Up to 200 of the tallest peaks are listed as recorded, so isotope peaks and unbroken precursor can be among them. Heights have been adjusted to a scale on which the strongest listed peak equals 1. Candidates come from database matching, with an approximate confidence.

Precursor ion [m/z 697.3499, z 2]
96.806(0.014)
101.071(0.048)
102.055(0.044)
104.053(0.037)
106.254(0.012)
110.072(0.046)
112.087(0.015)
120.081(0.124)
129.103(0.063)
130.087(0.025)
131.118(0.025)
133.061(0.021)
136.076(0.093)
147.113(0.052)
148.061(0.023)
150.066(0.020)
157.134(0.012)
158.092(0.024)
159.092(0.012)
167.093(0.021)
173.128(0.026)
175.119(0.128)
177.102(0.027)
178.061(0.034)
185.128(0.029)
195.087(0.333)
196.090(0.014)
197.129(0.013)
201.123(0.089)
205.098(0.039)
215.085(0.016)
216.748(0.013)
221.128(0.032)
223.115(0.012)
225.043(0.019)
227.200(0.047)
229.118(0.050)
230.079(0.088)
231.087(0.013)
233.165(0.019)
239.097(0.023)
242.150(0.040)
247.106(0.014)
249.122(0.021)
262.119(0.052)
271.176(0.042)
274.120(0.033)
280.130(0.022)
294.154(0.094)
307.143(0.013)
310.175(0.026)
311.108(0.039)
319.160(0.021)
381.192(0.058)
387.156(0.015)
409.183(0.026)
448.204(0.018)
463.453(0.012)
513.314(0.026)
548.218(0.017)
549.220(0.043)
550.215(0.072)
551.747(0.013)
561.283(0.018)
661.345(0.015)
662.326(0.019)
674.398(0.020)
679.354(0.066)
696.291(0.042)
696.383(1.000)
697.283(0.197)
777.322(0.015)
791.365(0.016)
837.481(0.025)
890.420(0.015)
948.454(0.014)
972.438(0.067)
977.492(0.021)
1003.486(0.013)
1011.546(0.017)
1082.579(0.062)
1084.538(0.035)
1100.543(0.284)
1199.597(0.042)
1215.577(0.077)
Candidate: GHVPLLAVC(cam)DYK with a sodium ion in place of a proton (+21.982 Da) (unlocalised) (prob. 0.90)
Measured neutral mass: 1392.685 Da
Fragment matches: 110.072: imm. H, 129.103: y1-H2O, 130.087: y1-NH3, 136.076: imm. Y, 147.113: y1, 167.093: a2, 195.087: b2, 196.090: b2 isotope, 294.154: b3, 310.175: y2, 777.322: y6, 890.420: y7, 1003.486: y8, 1084.538: b10, 1100.543: y9, 1199.597: y10

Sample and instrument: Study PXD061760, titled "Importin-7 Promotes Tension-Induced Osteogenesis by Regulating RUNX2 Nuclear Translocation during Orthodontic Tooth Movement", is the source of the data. Derived from Rattus norvegicus. The peptides come from proteins digested with trypsin. What were the spectra measured on? Q Exactive. The software merged each recognised isotope cluster into one peak at charge 1.